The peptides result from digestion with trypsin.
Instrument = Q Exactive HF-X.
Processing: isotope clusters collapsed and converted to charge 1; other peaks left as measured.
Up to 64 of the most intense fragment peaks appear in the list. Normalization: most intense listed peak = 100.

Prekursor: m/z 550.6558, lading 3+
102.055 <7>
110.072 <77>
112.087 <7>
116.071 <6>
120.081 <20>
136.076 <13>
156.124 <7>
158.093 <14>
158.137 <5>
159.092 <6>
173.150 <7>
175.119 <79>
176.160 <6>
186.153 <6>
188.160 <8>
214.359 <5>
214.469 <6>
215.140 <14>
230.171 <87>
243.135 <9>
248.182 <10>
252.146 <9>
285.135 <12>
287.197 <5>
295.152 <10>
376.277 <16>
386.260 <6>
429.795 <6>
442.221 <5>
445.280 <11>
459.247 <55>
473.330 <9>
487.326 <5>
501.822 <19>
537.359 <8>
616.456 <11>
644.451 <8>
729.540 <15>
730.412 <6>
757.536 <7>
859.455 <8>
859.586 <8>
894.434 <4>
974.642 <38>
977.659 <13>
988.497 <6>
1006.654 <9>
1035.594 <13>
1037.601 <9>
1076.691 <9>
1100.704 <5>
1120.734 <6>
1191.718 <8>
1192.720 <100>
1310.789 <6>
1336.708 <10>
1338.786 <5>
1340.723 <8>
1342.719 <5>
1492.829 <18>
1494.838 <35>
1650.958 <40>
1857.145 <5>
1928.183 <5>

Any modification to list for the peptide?
Yes: a TMT 6/10/11-plex tag on the N-terminus and a TMT 6/10/11-plex tag on K2.

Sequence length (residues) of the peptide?
It contains 10 residues.

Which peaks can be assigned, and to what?
* 110.072 = imm. H
* 112.087 = imm. R-NH3
* 120.081 = imm. F
* 158.093 = y1-NH3
* 175.119 = y1
* 230.171 = whole tag
* 295.152 = y2-NH3
* 429.795 = b4 2+
* 442.221 = y3-NH3
* 459.247 = y3
* 616.456 = a2
* 644.451 = b2
* 729.540 = a3
* 757.536 = b3
* 988.497 = y8-H2O
* 1076.691 = b6
* 1191.718 = b7
* 1310.789 = a8
* 1338.786 = b8

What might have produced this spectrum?
#1 (+229.16)-GK(+229.16)ITFADFHR 0.99

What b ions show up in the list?
b2, b3, b4, b6, b7 and b8.